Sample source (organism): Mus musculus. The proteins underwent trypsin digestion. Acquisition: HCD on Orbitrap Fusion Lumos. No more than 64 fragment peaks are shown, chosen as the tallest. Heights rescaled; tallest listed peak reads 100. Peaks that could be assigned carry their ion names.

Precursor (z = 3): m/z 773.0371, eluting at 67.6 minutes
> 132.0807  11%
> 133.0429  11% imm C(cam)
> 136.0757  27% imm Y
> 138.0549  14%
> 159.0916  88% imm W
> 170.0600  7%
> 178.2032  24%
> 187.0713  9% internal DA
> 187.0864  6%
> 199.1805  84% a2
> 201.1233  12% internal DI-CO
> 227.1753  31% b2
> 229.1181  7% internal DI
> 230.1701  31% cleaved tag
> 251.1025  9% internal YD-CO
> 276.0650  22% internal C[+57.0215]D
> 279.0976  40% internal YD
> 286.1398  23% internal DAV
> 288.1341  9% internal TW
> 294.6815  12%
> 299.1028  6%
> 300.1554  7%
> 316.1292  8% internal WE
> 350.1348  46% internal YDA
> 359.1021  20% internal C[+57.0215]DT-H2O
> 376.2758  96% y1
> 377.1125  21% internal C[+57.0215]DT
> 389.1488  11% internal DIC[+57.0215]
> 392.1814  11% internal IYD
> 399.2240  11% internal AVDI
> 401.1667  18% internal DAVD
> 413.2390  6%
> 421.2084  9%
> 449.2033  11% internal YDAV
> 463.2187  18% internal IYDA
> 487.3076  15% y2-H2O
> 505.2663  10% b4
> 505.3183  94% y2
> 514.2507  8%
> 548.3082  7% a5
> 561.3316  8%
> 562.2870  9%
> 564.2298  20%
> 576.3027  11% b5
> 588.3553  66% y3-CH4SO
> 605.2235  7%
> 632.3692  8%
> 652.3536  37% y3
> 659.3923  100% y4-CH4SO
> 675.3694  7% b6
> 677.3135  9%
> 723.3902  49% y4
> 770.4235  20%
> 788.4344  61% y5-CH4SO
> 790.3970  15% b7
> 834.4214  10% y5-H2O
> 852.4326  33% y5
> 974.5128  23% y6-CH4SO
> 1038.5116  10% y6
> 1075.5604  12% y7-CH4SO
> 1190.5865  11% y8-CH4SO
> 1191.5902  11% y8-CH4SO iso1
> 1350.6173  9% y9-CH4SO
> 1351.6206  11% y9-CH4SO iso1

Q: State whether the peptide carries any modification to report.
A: Yes. Mods: carbamidomethylation on C9, oxidation on M15 and a TMT 6/10/11-plex tag on K17.

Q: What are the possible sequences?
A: LIYDAVDIC[+57.0215]DTWEAM[+15.9949]EK[+229.1629] [very high, 99%]

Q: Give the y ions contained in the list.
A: y1, y2, y3, y4, y5 and y6.

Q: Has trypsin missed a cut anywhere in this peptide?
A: The peptide contains none.